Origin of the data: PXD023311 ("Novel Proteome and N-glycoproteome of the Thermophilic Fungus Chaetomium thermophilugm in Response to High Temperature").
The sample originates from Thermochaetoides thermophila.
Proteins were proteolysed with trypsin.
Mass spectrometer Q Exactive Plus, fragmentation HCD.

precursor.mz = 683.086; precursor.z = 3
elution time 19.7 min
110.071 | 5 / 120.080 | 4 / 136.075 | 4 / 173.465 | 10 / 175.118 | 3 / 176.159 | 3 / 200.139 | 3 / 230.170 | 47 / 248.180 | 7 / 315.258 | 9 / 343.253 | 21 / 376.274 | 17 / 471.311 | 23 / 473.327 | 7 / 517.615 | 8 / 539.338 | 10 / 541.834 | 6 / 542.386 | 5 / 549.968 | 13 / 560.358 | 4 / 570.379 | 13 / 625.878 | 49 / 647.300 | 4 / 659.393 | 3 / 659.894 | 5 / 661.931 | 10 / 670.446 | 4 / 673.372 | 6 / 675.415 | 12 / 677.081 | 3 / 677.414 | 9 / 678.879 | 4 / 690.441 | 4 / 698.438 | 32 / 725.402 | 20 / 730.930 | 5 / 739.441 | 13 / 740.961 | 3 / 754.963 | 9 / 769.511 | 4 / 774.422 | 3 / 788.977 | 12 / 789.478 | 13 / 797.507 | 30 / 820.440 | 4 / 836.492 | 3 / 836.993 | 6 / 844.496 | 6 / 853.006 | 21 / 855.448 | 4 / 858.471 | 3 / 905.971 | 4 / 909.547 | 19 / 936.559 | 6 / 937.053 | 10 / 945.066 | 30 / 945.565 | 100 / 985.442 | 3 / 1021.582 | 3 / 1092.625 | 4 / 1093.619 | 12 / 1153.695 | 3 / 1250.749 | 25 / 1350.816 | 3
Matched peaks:
376.27 y1
539.34 y2
725.40 y4
541.83 y5 2+
1153.70 y6
1250.75 y7
625.88 y7 2+
675.42 y8 2+
739.44 y9 2+
788.98 y10 2+
853.01 y11 2+
343.25 b1
471.31 b2
570.38 b3
698.44 b4
797.51 b5
661.93 b8 2+
690.44 b9 2+
754.96 b10 2+
836.49 b11 2+
730.93 y9-NH3 2+
844.50 y11-NH3 2+
315.26 a1
542.39 a3
670.45 a4
769.51 a5
677.08 p-H2O 3+
677.41 p-NH3 3+
136.08 immonium Y
230.17 intact tag
789.48 y10 2+ isotope
836.99 b11 2+ isotope
Rank 1: [TMT6plex]-LQVQVPAK[TMT6plex]GEYK[TMT6plex]
Confidence: very strong, 99%
Mods: a TMT 6/10/11-plex tag on the N-terminus, a TMT 6/10/11-plex tag on K8 and a TMT 6/10/11-plex tag on K12
Theoretical neutral mass: 2046.2446 Da
Share of listed intensity explained: 60%
Cleavages seen: 11 of 11
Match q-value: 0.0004
Source protein: ATP phosphoribosyltransferase (CTHT_0059680, G0SET9)
Species: Chaetomium thermophilum
Residues the ladder does not order: none